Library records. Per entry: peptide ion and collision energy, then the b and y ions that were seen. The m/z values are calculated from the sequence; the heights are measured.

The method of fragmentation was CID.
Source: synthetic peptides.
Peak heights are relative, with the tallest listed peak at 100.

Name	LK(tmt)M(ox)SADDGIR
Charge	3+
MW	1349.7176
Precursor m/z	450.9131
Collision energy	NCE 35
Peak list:
> 471.349 ... 100 b2
> 575.278 ... 77 y5
> 440.695 ... 72 y8^2+
> 733.348 ... 39 y7
> 646.315 ... 36 y6
> 309.696 ... 32 b3^2+
> 388.731 ... 30 b5^2+
> 619.324 ... 19 y9^2+
> 345.224 ... 18 y3
> 460.251 ... 17 y4
> 353.212 ... 16 b4^2+
> 503.757 ... 14 b7^2+
> 367.177 ... 11 y7^2+
> 230.629 ... 10 y4^2+
> 175.119 ... 8 y1
> 588.810 ... 7 b9^2+
> 288.203 ... 4 y2
> 236.178 ... 3 b2^2+
> 446.244 ... 3 b6^2+
> 532.268 ... 3 b8^2+
> 618.385 ... 2 b3
> 323.661 ... 1 y6^2+
> 880.383 ... 1 y8

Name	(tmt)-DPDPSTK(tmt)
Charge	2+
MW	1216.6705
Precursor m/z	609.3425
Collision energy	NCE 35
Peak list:
> 661.408 ... 100 y4
> 557.277 ... 92 b3
> 345.197 ... 27 b1
> 873.488 ... 23 y6
> 376.276 ... 4 y1
> 477.323 ... 3 y2
> 564.355 ... 3 y3

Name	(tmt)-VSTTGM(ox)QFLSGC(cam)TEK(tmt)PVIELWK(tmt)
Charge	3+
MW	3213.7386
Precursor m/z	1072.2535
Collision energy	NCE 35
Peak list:
> 1051.537 ... 100 b15^2+
> 1113.687 ... 6 y7
> 735.976 ... 4 y8^2+
> 675.387 ... 3 b5
> 1443.761 ... 3 y21^2+
> 804.482 ... 2 y4
> 1003.063 ... 2 y13^2+
> 1270.661 ... 2 b19^2+
> 376.276 ... 1 y1
> 562.355 ... 1 y2
> 800.497 ... 1 y9^2+
> 851.021 ... 1 y10^2+
> 917.566 ... 1 y5
> 950.481 ... 1 b7
> 959.547 ... 1 y12^2+
> 1133.140 ... 1 y15^2+
> 1149.597 ... 1 b17^2+
> 1206.139 ... 1 b18^2+
> 1327.203 ... 1 b20^2+

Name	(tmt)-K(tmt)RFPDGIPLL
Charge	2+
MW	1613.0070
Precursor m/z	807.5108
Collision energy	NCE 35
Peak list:
> 551.842 ... 100 b5^2+
> 741.964 ... 18 b9^2+
> 636.895 ... 15 b7^2+
> 743.529 ... 15 b2
> 580.353 ... 13 b6^2+
> 685.421 ... 11 b8^2+
> 1272.783 ... 11 b7
> 342.239 ... 5 y3
> 1102.677 ... 5 b5
> 587.428 ... 2 b1
> 890.598 ... 2 b3
> 1027.594 ... 2 y9
> 724.424 ... 1 y7
> 1159.699 ... 1 b6